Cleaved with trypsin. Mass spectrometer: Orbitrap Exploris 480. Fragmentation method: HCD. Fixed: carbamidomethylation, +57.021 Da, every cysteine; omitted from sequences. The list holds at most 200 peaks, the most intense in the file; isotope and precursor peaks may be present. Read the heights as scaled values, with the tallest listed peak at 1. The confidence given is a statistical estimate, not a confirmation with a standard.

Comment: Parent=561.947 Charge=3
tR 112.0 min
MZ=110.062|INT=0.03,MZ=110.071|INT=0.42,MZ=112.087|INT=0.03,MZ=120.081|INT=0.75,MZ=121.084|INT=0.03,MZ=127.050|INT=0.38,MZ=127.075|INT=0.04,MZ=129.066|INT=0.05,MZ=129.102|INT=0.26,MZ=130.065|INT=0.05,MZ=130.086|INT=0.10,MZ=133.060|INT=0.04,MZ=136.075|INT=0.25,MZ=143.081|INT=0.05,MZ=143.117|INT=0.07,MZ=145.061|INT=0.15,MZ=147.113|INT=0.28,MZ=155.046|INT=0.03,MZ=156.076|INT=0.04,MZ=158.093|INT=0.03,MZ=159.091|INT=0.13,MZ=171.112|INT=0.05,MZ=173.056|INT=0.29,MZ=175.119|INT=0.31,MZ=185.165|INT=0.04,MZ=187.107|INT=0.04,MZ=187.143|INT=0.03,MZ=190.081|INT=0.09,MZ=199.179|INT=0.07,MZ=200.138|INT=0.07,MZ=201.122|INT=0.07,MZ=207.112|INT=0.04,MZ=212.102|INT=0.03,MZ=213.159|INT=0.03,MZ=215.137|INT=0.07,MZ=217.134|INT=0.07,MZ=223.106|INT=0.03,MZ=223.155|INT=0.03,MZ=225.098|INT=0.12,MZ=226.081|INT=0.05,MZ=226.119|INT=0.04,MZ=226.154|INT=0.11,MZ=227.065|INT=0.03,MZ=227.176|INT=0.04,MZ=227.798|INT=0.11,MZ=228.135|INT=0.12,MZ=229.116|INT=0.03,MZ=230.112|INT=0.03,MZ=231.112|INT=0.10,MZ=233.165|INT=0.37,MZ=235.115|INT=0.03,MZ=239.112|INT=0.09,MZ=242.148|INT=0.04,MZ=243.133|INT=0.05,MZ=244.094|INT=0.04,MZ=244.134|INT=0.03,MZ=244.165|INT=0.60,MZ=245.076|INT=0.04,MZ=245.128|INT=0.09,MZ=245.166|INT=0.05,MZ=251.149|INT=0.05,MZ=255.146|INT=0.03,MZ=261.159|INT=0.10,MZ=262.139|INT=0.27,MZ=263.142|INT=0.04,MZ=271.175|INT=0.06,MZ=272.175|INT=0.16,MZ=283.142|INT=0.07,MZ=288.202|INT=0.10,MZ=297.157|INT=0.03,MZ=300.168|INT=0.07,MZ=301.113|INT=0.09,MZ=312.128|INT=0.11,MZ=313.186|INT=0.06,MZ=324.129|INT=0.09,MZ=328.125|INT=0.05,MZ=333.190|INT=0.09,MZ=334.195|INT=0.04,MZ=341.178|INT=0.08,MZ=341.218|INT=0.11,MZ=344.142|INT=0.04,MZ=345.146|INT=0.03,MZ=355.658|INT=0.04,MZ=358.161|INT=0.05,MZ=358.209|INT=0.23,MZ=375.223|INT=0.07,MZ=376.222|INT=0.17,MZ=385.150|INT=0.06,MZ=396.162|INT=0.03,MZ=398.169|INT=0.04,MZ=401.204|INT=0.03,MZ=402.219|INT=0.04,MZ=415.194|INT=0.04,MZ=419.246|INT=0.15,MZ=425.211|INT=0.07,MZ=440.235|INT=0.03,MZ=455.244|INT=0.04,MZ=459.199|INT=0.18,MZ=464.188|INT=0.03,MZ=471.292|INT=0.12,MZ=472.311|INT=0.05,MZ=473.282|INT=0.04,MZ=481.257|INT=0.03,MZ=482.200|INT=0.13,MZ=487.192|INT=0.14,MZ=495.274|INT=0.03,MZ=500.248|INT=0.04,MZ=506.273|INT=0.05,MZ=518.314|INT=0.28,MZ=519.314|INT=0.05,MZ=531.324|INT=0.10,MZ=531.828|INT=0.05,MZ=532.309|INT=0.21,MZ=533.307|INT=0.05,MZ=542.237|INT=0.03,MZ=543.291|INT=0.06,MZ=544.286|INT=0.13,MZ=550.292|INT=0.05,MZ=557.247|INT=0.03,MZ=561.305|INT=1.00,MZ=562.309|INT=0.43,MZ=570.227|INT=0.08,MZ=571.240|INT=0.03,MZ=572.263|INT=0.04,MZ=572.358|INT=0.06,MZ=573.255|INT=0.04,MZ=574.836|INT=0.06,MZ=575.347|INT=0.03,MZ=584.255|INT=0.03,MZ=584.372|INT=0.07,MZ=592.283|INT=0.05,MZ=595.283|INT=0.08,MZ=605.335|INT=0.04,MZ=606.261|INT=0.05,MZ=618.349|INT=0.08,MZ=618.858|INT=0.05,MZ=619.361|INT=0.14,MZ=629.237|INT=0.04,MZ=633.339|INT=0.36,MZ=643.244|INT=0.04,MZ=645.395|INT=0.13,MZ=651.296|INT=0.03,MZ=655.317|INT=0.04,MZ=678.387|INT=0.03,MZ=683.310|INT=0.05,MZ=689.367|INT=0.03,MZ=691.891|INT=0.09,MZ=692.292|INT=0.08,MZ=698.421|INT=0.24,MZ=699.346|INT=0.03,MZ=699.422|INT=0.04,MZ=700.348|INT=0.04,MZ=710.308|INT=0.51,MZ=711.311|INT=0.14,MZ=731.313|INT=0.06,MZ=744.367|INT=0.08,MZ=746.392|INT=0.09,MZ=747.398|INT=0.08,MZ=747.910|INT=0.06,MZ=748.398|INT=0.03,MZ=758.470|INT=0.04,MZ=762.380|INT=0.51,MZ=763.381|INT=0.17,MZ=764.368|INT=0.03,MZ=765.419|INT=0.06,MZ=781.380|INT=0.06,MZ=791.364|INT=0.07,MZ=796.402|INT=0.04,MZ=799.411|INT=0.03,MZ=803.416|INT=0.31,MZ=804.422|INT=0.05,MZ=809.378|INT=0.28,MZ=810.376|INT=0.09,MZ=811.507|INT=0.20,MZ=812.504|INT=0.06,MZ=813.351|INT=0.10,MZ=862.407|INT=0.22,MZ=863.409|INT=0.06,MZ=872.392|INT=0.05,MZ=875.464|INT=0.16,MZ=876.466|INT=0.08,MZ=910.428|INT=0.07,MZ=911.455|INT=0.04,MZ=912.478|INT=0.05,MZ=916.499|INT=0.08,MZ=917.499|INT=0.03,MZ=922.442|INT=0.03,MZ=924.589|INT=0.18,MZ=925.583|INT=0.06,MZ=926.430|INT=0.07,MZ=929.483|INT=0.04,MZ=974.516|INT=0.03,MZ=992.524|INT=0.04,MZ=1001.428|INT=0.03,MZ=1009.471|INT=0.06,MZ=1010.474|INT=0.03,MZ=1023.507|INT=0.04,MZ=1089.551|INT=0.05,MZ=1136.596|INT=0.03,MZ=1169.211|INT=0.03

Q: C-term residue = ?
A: Arginine, i.e. R.

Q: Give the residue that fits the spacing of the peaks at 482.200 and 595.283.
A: The step is 113.083; leucine or isoleucine (L/I) has residue mass 113.084 and matches it.

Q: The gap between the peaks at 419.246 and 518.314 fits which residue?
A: The gap is 99.068, which matches valine (V), residue mass 99.068.

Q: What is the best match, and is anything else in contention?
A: HTQDIDVIEDVMLR - near certain, 99%

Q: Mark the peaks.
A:
H immonium: 110.071
R-NH3 immonium: 112.087
y1-NH3: 158.093
y1: 175.119
b2: 239.112
y4-NH3++: 251.149
y2-NH3: 271.175
y2: 288.202
internal DID: 344.142
b6++: 355.658
internal IED: 358.161
y3-NH3: 402.219
y3: 419.246
b4-H2O: 464.188
b4: 482.200
y4: 518.314
y4 13C: 519.314
b5: 595.283
y5: 633.339
b6-H2O: 692.292
b6: 710.308
b6 13C: 711.311
y6-H2O: 744.367
y6: 762.380
y6 13C: 763.381
a7: 781.380
b7-H2O: 791.364
b7: 809.378
b7 13C: 810.376
y7: 875.464
y7 13C: 876.466
y9: 1089.551
Probable co-eluting peptide: GDQFSSHLINLLNPK/3 at m/z 561.63, with y1 147.113, b2 173.056, y2 244.165, b3 301.113, y3 358.209, y4 471.292, y5 584.372, y6 698.421, y7 811.507, b8 872.392, y8 924.589